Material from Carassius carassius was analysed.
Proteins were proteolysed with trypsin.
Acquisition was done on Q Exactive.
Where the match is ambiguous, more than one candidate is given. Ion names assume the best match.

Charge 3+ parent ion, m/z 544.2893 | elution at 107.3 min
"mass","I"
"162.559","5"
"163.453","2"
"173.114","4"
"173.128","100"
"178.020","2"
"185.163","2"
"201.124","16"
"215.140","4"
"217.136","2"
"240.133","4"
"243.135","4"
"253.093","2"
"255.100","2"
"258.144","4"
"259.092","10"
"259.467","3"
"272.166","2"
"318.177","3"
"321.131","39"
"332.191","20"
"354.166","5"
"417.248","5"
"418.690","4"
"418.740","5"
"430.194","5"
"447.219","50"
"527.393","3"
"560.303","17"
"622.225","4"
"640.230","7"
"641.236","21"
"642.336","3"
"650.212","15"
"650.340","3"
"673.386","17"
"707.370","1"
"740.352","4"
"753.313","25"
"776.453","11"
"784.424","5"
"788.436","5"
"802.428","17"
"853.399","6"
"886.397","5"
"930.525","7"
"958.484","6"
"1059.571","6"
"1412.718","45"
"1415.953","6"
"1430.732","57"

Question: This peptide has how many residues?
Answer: 14 residues long.

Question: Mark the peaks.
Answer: 332.191 y3 +GQK; 447.219 y4 +N(deam); 560.303 y5 +L; 673.386 y6 +L; 802.428 y7 +E; 930.525 y8 +K; 1059.571 y9 +E; 1430.732 y12 +EEL; 201.124 b2 +SI; 958.484 b8; 650.340 b11^2+ +LLN(deam); 258.144 y2-NH3; 430.194 y4-NH3; 784.424 y7-H2O; 642.336 y11-H2O^2+; 1412.718 y12-H2O; 173.128 a2; 215.140 IE-CO internal; 243.135 IE internal; 259.092 EE internal

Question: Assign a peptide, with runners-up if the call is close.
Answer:
1. SIEELEKELLN(deam)GQK, 99%

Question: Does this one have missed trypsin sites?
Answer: The enzyme failed to cut after K7, giving a count of 1.

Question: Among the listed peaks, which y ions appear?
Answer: y3, y4, y5, y6, y7, y8, y9 and y12.